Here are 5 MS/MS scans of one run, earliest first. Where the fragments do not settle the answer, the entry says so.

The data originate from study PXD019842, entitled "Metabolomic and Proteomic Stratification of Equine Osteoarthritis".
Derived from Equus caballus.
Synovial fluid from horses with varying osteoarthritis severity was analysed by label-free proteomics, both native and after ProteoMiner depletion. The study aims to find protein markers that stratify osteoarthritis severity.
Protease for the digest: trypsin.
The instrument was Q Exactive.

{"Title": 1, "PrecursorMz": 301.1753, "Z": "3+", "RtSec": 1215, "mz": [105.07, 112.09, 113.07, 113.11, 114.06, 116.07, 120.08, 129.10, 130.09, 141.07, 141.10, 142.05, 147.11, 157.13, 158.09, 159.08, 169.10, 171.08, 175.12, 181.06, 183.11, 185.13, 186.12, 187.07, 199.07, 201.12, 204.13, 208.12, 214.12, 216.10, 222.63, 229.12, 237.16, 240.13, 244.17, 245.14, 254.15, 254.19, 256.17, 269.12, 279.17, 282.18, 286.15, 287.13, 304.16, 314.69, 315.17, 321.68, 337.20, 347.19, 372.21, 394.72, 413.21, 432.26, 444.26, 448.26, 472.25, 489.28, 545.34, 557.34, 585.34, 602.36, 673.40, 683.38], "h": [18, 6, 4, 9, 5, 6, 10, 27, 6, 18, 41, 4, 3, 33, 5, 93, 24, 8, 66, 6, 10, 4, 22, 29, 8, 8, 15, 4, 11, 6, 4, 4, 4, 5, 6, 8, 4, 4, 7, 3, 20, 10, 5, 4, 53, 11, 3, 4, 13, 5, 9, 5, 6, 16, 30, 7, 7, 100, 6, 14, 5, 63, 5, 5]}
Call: LDAKAVER
Assignment confidence: 0.98
Modifications: none
Molecular formula: C38H68N12O13
Precursor error: +1.3 ppm
Observed mass: 900.504 Da
Peak identities: R-NH3 immonium (112.09), y(1)-NH3 (158.09), y(1) (175.12), a(2) (201.12), b(2) (229.12), y(2)-H2O (286.15), y(2)-NH3 (287.13), y(2) (304.16), internal DAK (315.17), y(6)++ (337.20), y(7)++ (394.72), y(5)-NH3 (585.34), y(5) (602.36), y(6) (673.40)

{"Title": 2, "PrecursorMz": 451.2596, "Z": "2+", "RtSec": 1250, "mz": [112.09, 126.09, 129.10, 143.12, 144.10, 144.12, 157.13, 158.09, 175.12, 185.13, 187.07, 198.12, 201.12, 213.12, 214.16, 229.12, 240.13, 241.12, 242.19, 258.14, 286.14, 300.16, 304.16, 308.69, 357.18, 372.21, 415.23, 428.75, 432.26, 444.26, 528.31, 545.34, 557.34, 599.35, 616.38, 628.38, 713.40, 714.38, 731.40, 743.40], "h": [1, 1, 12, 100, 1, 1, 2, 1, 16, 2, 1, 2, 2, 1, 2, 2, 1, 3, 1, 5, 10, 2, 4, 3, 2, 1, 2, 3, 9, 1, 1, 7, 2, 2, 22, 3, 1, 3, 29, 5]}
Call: GLDKLAER
Assignment confidence: 0.60
Not ruled out: other (prob. 0.40)
Observed mass: 900.505 Da
Peak identities: R-NH3 immonium (112.09), a(2) (143.12), internal LA-CO (157.13), y(1)-NH3 (158.09), y(1) (175.12), internal LA (185.13), internal LD-CO (201.12), internal LD (229.12), internal KL (242.19), a(3) (258.14), b(3) (286.14), y(2) (304.16), y(5)++ (308.69), y(5)-NH3 (599.35), y(5) (616.38), y(6)-H2O (713.40), y(6)-NH3 (714.38), y(6) (731.40)

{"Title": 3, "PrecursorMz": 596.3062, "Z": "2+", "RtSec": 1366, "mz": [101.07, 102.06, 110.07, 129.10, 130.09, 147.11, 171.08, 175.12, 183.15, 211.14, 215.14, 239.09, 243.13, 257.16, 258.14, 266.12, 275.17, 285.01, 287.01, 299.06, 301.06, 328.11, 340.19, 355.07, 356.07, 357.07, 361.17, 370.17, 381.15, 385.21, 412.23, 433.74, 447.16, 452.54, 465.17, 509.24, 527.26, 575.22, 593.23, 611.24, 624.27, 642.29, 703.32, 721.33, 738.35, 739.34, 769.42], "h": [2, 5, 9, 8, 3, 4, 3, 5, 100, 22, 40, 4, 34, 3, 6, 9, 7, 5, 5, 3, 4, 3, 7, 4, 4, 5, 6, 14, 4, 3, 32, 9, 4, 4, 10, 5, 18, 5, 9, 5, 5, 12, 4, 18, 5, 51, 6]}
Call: unknown
Observed mass: 1190.598 Da

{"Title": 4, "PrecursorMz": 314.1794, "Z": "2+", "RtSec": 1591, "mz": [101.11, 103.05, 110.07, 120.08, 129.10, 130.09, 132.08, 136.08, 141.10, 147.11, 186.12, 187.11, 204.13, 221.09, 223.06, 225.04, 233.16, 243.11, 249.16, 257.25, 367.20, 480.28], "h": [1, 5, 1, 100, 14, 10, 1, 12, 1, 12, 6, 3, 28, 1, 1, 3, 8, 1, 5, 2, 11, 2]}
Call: unidentified
Observed mass: 626.344 Da

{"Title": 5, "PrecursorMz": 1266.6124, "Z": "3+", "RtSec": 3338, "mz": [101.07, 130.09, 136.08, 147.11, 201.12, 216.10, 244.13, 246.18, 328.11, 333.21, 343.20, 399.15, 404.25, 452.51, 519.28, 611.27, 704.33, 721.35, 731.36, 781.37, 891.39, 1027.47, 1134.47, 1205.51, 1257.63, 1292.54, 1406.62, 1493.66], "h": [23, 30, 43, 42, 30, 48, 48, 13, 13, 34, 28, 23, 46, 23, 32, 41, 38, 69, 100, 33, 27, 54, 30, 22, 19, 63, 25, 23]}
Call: SGVVTNYPPSEAEGLYTVISQLSLSADQC(+57.02)PDDASVK
Assignment confidence: 0.90
Modifications: carbamidomethylation on C29
Molecular formula: C163H257N41O61S
Precursor error: +4.3 ppm
Observed mass: 3796.815 Da
Peak identities: Q immonium (101.07), y(1)-NH3 (130.09), Y immonium (136.08), y(1) (147.11), internal VT (201.12), internal TN (216.10), b(3) (244.13), y(2) (246.18), internal PDD (328.11), y(3) (333.21), b(4) (343.20), internal PDDA (399.15), y(4) (404.25), y(5) (519.28), internal PPSEAE (611.27), b(7)-NH3 (704.33), b(7) (721.35), y(7) (731.36), y(8) (891.39), y(10) (1134.47), y(11) (1205.51), y(12) (1292.54)